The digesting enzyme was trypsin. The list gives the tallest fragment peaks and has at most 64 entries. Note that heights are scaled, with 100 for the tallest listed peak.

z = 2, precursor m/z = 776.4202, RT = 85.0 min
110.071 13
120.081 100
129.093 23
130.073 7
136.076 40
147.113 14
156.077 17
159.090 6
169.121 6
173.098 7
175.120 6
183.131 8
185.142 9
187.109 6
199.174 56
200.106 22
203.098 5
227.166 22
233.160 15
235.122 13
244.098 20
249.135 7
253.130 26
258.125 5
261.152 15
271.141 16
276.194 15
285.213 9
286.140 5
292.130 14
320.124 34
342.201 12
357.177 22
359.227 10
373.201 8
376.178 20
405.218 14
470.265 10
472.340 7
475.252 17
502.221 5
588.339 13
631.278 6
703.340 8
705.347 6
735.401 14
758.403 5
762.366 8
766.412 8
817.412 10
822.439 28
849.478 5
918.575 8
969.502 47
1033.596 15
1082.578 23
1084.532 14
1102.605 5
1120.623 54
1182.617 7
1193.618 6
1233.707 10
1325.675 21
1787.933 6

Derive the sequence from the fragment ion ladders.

Since the precursor at m/z 776.4202 has charge 2+, its neutral mass is 1550.826 Da.

The y-ion series, read from the C-terminus, with a start of 19.018 (water plus a proton):
y1 147.113: +128.095 = K
y3 376.178: +229.065 = maybe D + N; order not shown
y4 475.252: +99.074 = V
y5 588.339: +113.087 = L/I
y6 735.401: +147.062 = F
y7 822.439: +87.038 = S
y8 969.502: +147.063 = F
y9 1082.578: +113.076 = L/I
y11 1325.675: +243.097 = maybe D + Q, or E + N, or G + W; order not shown
From the final y ion to the full peptide (MH+): 226.16 = a mass that would fit L/I + L/I

b fragments, read from the N-terminus, starting with one proton (1.007):
b(n) 342.201: +341.194 = residues left unassigned
b(n) 470.265: +128.064 = Q

Between the cleavages of b 342.201 and y 1325.675, by the precursor mass: 115.04 = D

From these steps alone: (226.16 Da)DQLFSFLV(229.065 Da)K. Leu and Ile weigh the same, so both are written L.

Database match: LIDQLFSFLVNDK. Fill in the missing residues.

- LI: calculated 226.168, observed 226.16
- ND: calculated 229.070, observed 229.065
Its calculated mass is 1550.834 Da, and the precursor gives 1550.826.

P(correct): 90%
Marked peaks:
ion	m/z
immonium F	120.08
y1	147.11
b3	342.20
int. IDQ	357.18
y3	376.18
b4	470.27
y4	475.25
y5	588.34
y6	735.40
y7	822.44
y8	969.50
y9	1082.58
y10-NH3	1193.62
y11	1325.68